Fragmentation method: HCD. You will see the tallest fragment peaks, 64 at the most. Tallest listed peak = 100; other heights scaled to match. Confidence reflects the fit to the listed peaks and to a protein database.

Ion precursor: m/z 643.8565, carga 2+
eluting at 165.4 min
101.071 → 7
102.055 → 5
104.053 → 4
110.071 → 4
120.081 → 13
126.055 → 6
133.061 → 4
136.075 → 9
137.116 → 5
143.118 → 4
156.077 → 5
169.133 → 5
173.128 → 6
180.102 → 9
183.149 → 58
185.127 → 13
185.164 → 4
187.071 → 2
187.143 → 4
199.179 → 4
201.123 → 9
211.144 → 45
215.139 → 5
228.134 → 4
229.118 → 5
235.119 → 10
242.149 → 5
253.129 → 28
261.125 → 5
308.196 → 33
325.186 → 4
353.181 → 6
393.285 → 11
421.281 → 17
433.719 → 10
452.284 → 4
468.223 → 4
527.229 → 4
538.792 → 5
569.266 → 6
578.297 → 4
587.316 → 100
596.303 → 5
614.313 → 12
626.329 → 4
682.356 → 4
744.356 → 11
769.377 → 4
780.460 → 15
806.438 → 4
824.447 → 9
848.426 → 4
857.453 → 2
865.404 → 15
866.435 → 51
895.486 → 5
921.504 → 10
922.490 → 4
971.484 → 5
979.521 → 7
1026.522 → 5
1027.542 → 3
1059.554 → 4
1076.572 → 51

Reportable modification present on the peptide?
No reportable modification.

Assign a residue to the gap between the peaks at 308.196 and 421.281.
The step is 113.085; leucine or isoleucine (L/I) has residue mass 113.084 and matches it.

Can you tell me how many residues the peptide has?
Residues: 12.

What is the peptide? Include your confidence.
LPPLPSLTSQPH (confidence 0.99)

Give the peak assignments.
101.07  immonium Q
110.07  immonium H
156.08  y1
173.13  int(SL-28)
183.15  a2
187.14  int(LT-28)
201.12  int(SL)
211.14  b2
215.14  int(LT)
235.12  y2-18
253.13  y2
308.20  b3
393.29  a4
421.28  b4
433.72  y8^2
468.22  y4
538.79  y10^2
569.27  y5
587.32  y11^2
614.31  int(PSLTSQ)
682.36  y6
769.38  y7
848.43  y8-18
866.44  y8
979.52  y9
1059.55  y10-17
1076.57  y10

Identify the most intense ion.
m/z 587.316 is assigned as y11^2, that is, the last 11 residues (PPLPSLTSQPH), charge 2+.

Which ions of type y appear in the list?
y1, y2, y4, y5, y6, y7, y8, y9, y10 and y11.